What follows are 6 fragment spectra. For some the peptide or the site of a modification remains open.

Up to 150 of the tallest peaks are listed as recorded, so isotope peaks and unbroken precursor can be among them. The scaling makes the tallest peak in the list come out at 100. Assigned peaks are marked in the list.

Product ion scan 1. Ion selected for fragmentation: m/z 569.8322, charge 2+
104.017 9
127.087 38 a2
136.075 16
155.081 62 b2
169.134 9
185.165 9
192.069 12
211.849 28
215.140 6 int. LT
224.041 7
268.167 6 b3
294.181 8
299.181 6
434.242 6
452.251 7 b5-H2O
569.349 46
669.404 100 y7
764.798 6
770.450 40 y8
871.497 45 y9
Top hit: GPLTTPVGGGIR(me)
Chance of being right: 35%

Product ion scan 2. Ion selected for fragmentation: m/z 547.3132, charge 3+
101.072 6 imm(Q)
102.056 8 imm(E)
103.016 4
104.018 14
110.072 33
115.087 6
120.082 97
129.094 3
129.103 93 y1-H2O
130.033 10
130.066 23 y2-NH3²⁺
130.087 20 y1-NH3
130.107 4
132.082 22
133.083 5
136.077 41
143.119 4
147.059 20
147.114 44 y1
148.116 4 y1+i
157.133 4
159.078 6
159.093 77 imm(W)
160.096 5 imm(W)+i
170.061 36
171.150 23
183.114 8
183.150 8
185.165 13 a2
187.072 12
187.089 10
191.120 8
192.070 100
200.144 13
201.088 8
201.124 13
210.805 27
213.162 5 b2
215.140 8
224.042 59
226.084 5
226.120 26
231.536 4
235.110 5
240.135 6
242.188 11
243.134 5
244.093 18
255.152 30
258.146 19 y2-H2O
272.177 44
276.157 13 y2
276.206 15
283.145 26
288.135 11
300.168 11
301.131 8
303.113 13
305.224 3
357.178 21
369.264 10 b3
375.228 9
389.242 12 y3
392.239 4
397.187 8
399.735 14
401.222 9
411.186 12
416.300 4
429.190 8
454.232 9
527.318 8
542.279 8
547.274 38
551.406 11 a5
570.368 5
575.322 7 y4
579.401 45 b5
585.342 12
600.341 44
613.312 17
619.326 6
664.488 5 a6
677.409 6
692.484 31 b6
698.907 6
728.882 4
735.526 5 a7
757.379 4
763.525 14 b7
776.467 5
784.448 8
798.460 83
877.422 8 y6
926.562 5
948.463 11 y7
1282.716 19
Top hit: VLRPILAC[+71.0371]QWIEK
Chance of being right: 90%

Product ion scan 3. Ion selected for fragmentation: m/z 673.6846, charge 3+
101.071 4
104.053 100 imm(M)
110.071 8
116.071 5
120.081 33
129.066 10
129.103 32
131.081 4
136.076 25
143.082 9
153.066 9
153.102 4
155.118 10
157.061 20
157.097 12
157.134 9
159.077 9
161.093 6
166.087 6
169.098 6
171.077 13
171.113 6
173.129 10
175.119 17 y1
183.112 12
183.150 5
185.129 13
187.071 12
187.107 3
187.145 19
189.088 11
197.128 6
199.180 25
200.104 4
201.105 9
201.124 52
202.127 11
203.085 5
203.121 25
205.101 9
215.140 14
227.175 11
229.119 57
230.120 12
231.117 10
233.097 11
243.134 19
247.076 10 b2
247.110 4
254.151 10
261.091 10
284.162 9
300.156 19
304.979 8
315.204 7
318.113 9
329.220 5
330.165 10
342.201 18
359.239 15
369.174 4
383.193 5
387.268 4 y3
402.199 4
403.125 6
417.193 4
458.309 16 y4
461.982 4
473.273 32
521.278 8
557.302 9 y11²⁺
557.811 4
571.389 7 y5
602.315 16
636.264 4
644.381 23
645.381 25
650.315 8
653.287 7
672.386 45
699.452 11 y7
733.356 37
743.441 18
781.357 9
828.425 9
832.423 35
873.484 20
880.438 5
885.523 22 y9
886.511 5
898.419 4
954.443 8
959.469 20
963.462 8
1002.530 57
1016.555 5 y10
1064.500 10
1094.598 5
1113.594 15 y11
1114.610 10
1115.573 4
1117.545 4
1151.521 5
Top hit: MDTIAAISTPMGEGAIAIVR with an M+2 precursor
Chance of being right: 80%

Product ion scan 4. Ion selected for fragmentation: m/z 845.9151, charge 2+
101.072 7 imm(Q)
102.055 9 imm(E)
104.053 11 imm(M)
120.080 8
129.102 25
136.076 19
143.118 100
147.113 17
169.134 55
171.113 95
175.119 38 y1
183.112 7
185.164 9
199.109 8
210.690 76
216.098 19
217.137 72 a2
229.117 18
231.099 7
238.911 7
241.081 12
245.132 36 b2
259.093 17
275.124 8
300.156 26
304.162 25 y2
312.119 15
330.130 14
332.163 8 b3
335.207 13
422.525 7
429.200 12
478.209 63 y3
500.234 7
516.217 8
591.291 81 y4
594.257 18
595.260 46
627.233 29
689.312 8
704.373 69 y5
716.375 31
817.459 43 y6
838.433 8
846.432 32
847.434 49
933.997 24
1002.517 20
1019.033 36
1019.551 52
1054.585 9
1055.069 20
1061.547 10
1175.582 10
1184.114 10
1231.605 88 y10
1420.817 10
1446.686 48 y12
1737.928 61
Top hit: IMSQGNDQIILC[+71.0371]ER
Chance of being right: 90%

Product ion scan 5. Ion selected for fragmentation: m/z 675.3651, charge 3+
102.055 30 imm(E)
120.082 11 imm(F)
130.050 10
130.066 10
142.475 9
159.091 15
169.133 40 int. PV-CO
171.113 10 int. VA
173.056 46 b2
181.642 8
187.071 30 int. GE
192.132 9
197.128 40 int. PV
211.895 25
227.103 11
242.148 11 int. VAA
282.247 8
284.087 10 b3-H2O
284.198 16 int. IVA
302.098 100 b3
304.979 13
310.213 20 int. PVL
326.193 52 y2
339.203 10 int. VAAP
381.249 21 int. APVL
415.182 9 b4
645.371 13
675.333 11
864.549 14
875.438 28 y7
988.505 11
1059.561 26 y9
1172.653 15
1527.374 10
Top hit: DGEIVAAPVLALSLSFDHR(me)
Chance of being right: 35%

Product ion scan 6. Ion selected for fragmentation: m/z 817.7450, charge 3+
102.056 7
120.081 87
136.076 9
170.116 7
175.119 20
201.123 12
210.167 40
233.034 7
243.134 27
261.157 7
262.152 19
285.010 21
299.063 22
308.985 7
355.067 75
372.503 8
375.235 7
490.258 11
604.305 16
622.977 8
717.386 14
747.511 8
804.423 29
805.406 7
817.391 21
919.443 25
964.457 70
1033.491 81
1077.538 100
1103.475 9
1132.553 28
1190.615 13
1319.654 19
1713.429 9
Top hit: unknown

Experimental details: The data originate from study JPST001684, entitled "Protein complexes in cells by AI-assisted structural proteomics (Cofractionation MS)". Species sampled: Bacillus subtilis subsp. subtilis str. 168. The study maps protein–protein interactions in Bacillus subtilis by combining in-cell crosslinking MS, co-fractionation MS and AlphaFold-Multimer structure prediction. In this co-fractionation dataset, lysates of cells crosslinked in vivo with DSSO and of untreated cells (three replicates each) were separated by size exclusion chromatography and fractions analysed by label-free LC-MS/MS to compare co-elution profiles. Digestion protease: trypsin. The experiment used Q Exactive as its mass spectrometer.